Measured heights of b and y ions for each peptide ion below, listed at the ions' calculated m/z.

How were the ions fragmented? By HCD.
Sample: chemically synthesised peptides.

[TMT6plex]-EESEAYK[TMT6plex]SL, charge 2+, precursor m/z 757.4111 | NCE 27
(359.21,360)[b1] (488.26,440)[b2] (575.29,70)[b3] (576.39,130)[y3] (648.35,999)[b7 2+] (691.86,669)[b8 2+] (704.33,270)[b4] (739.46,150)[y4]
(775.37,190)[b5] (810.49,260)[y5] (938.43,100)[b6] (939.53,60)[y6] (1026.57,250)[y7] (1155.61,140)[y8]

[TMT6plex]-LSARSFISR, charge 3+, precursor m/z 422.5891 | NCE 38
(175.12,999)[y1] (262.15,180)[y2] (329.22,190)[b4 2+] (343.25,210)[b1] (372.73,130)[b5 2+] (375.24,220)[y3] (418.74,20)[y7 2+] (430.29,799)[b2]
(446.27,170)[b6 2+] (462.26,120)[y8 2+] (501.32,140)[b3] (502.81,70)[b7 2+] (522.30,190)[y4] (609.34,270)[y5] (891.52,30)[b6]

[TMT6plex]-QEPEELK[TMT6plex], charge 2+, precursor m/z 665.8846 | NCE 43
(358.23,999)[b1] (376.28,829)[y1] (487.27,939)[b2] (489.36,450)[y2] (584.32,60)[b3] (618.40,250)[y3] (713.37,170)[b4] (747.45,80)[y4]
(842.41,220)[b5] (844.50,719)[y5] (973.54,140)[y6]

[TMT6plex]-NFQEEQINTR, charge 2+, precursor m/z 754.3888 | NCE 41
(175.12,759)[y1] (276.17,240)[y2] (344.21,999)[b1] (390.21,170)[y3] (491.28,549)[b2] (503.29,140)[y4] (619.34,559)[b3] (631.35,330)[y5]
(748.38,490)[b4] (760.39,210)[y6] (877.43,410)[b5] (889.44,100)[y7] (1005.48,270)[b6] (1017.50,70)[y8] (1118.57,30)[b7] (1164.56,100)[y9]
(1232.61,20)[b8]

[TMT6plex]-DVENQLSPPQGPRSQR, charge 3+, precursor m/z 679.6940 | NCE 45
(175.12,480)[y1] (303.18,50)[y2] (322.19,20)[y5 2+] (345.20,859)[b1] (350.70,40)[y6 2+] (390.21,130)[y3] (444.27,819)[b2] (463.25,80)[y8 2+]
(511.78,150)[y9 2+] (546.31,50)[y4] (555.29,80)[y10 2+] (573.31,999)[b3] (611.84,20)[y11 2+] (643.36,40)[y5] (675.87,10)[y12 2+] (687.35,789)[b4]
(700.38,30)[y6] (732.89,30)[y13 2+] (797.41,40)[y14 2+] (815.41,599)[b5] (824.44,30)[b13 2+] (828.44,20)[y7] (846.94,20)[y15 2+] (925.50,60)[y8]
(928.49,80)[b6] (1015.53,60)[b7] (1022.55,90)[y9] (1109.58,40)[y10]

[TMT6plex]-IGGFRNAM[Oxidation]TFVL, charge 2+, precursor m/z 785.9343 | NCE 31
(231.17,100)[y2] (343.25,250)[b1] (437.76,100)[b6 2+] (546.79,50)[b8 2+] (597.32,150)[b9 2+] (670.85,749)[b10 2+] (720.39,999)[b11 2+] (1228.61,100)[y11]

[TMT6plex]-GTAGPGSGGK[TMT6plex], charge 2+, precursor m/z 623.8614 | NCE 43
(287.19,619)[b1] (376.28,480)[y1] (388.24,699)[b2] (433.30,230)[y2] (459.28,719)[b3] (490.32,270)[y3] (516.30,719)[b4] (577.35,370)[y4]
(634.37,290)[y5] (670.37,300)[b6] (731.42,999)[y6] (757.40,320)[b7] (788.45,829)[y7] (814.43,210)[b8] (859.48,490)[y8]

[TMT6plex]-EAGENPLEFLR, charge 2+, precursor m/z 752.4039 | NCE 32
(175.12,468)[y1] (288.20,62)[y2] (359.21,453)[b1] (430.25,203)[b2] (435.27,343)[y3] (487.27,94)[b3] (564.31,47)[y4] (616.31,375)[b4]
(730.36,999)[b5] (774.45,312)[y6] (827.41,47)[b6] (888.49,312)[y7] (940.49,203)[b7] (1017.54,47)[y8] (1069.54,531)[b8] (1074.56,250)[y9]
(1145.59,500)[y10] (1216.60,203)[b9] (1329.69,219)[b10]

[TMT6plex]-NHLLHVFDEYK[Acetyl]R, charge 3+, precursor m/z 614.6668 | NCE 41
(175.12,230)[y1] (241.14,120)[b2 2+] (297.68,120)[b3 2+] (344.21,260)[b1] (345.22,50)[y2] (354.22,50)[b4 2+] (422.75,90)[b5 2+] (472.29,40)[b6 2+]
(481.27,999)[b2] (508.29,120)[y3] (568.28,10)[y8 2+] (594.36,649)[b3] (637.33,330)[y4] (707.44,430)[b4] (752.36,130)[y5] (844.50,20)[b5]
(899.43,370)[y6] (998.49,210)[y7] (1135.55,50)[y8] (1248.64,20)[y9]